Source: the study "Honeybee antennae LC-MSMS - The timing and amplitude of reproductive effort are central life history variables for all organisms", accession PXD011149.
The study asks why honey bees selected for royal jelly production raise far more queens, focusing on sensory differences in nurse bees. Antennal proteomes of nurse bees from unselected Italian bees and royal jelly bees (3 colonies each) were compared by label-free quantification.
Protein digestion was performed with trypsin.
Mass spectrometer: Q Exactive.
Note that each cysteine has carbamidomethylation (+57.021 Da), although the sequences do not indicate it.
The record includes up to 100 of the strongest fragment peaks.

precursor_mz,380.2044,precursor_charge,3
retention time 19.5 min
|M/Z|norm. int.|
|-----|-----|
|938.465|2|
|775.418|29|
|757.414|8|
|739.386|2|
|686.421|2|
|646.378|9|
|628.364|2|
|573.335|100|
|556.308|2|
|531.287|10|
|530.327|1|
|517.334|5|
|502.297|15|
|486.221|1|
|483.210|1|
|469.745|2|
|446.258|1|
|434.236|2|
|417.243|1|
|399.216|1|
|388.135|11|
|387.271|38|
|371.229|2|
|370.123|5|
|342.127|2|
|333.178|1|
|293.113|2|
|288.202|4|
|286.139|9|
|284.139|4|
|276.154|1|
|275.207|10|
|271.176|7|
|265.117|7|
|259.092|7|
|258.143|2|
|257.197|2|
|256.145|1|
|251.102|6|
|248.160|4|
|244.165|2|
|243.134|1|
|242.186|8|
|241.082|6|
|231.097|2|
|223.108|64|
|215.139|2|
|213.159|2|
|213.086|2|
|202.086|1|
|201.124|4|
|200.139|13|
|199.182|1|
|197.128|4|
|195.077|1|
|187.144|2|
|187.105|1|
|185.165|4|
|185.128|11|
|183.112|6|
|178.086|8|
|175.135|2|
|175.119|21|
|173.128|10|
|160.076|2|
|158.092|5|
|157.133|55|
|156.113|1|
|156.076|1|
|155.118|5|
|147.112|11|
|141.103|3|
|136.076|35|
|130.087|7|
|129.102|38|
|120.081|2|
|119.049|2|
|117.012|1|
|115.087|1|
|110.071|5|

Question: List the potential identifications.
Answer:
1. ISYEEELKK (near certain, 99%)

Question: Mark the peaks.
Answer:
- y1-18, 129.102
- y1-17, 130.087
- Y immonium, 136.076
- y1, 147.112
- a2, 173.128
- b2-18, 183.112
- b2, 201.124
- y2-18, 257.197
- y2, 275.207
- internal EEE-18, 370.123
- internal ELK, 371.229
- internal EEE, 388.135
- y7^2, 469.745
- y4, 517.334
- y5-18, 628.364
- y5, 646.378
- y6-18, 757.414
- y6, 775.418

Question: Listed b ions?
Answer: b2.

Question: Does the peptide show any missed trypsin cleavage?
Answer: It contains 1, located after K8.

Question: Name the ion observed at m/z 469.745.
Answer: The annotation at m/z 469.745 is y7^2, which stands for the last 7 residues (YEEELKK), charge 2+.

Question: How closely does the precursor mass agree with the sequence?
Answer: Using the theoretical m/z of 380.2045, one obtains an error of -0.3 ppm.